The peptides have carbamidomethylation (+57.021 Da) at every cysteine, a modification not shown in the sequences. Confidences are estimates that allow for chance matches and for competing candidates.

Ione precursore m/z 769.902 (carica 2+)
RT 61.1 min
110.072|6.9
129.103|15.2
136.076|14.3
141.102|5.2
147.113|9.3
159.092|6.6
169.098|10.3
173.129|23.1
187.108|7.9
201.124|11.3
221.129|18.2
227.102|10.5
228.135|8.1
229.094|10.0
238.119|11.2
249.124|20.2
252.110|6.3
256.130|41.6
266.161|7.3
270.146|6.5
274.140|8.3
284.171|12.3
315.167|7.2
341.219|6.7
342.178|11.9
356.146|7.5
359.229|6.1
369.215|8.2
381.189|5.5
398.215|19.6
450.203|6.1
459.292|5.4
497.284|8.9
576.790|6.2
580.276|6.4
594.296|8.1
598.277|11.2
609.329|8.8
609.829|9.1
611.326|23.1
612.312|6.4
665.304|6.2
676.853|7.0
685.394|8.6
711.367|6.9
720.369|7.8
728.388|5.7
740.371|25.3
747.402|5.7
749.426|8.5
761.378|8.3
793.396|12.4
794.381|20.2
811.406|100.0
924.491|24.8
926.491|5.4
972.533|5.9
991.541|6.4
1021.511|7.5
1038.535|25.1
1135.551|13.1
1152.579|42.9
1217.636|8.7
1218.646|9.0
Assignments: 110.072 = imm H | 129.103 = y1-H2O | 147.113 = y1 | 169.098 = b2-H2O | 173.129 = int. SI-CO | 187.108 = b2 | 201.124 = int. SI | 228.135 = int. IN | 229.094 = int. NN | 252.110 = int. NH | 256.130 = b3-H2O | 266.161 = y2-H2O | 274.140 = b3 | 284.171 = y2 | 315.167 = int. SIN | 342.178 = int. INN | 369.215 = b4-H2O | 381.189 = y3-NH3 | 398.215 = y3 | 497.284 = y4 | 576.790 = y10^2 | 594.296 = y5-NH3 | 611.326 = y5 | 676.853 = y12^2 | 711.367 = b7-NH3 | 720.369 = y13^2 | 728.388 = b7 | 740.371 = y6 | 793.396 = y7-H2O | 794.381 = y7-NH3 | 811.406 = y7 | 924.491 = y8 | 1021.511 = y9-NH3 | 1038.535 = y9 | 1135.551 = y10-NH3 | 1152.579 = y10
Suggested sequence: VSSINNIAENVNHK (99%)
Modifications: none
Molecular formula: C64H107N21O23
Calculated monoisotopic mass: 1537.7849 Da
Matched intensity: 71%
Bond coverage: 13 of 13
From protein: Cobalamin binding intrinsic factor (CBLIF, P27352)
Protein positions: 370-383
Taxon: Homo sapiens
Neutral mass: 1537.789 Da
Order taken from the database: none

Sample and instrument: organism=Homo sapiens. Which fragmentation method? HCD.